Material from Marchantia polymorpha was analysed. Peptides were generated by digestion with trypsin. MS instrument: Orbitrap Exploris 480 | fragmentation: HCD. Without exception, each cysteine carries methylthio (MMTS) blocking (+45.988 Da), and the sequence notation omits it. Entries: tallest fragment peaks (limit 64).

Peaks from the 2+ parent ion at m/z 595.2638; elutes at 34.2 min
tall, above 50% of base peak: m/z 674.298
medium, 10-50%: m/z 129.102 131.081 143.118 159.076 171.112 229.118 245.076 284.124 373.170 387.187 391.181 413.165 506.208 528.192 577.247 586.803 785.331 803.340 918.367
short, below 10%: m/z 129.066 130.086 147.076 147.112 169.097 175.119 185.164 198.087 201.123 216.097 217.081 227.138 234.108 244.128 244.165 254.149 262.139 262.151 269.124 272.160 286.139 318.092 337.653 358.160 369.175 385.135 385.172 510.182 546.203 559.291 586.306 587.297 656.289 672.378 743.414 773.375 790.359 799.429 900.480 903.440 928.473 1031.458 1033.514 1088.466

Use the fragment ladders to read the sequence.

In neutral form, the 2+ precursor at m/z 595.2638 has a mass of 1188.513 Da.

y series from the C-terminal end, starting value H2O + H+ (19.018):
y1 147.112: +128.094 = K
y2 262.139: +115.027 = D
y3 391.181: +129.042 = E
y4 506.208: +115.027 = D
y5 577.247: +71.039 = A
y6 674.298: +97.051 = P
y7 803.340: +129.042 = E
y8 918.367: +115.027 = D
y9 1031.458: +113.091 = L/I
y10 1088.466: +57.008 = G
End of the y ladder to MH+: 101.05 = T

With a proton (1.007) as the starting point, the b ladder from the N-terminus reads:
b2 159.076: +158.069 = a gap that fits A + S, or G + T (order open)
b3 272.160: +113.084 = L/I
b4 387.187: +115.027 = D

The peptide assignment is TGLDEPADEDK, for which the calculated mass is 1188.515 Da. The masses do not tell L from I, so that choice is not read from the ladders.

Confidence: 99%
Marked peaks:
674.298: y6
918.367: y8
159.076: b2
785.331: y7-H2O
528.192: int PADED
803.340: y7
143.118: int GL-CO
506.208: y4
229.118: int LD
387.187: b4
245.076: int DE
284.124: int PAD
131.081: a2
577.247: y5
129.102: y1-H2O
413.165: int DEPA
171.112: int GL
373.170: y3-H2O
391.181: y3
272.160: b3
262.139: y2
147.112: y1
1088.466: y10
656.289: y6-H2O
286.139: int GLD
1031.458: y9
201.123: int LD-CO
254.149: b3-H2O
369.175: b4-H2O
217.081: int DE-CO
169.097: int PA
130.086: y1-NH3
358.160: int LDE
244.128: y2-H2O
244.165: a3
337.653: y6++